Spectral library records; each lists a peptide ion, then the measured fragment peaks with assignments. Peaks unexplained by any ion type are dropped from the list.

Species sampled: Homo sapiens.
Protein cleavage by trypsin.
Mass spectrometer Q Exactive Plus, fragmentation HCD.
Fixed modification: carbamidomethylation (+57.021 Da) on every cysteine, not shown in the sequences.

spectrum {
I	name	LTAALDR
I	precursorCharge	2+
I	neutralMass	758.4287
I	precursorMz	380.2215
"mz","Height","Annotation"
"74.061","4.03","immonium T"
"86.097","100.00","immonium L/I"
"88.040","6.38","immonium D"
"145.097","3.58","TA-CO internal"
"155.081","1.82","TA-H2O internal"
"173.092","2.22","TA internal"
"175.119","22.22","y1"
"187.144","24.93","a2"
"197.128","7.92","b2-H2O"
"201.123","3.16","LD-CO internal"
"215.138","10.10","b2"
"229.118","2.27","LD internal"
"268.165","3.66","b3-H2O"
"273.119","2.23","y2-NH3"
"290.146","2.13","y2"
"403.228","5.94","y3"
"474.265","14.28","y4"
"545.303","42.09","y5"
"646.350","21.17","y6"
}
Confidence in the match: 98%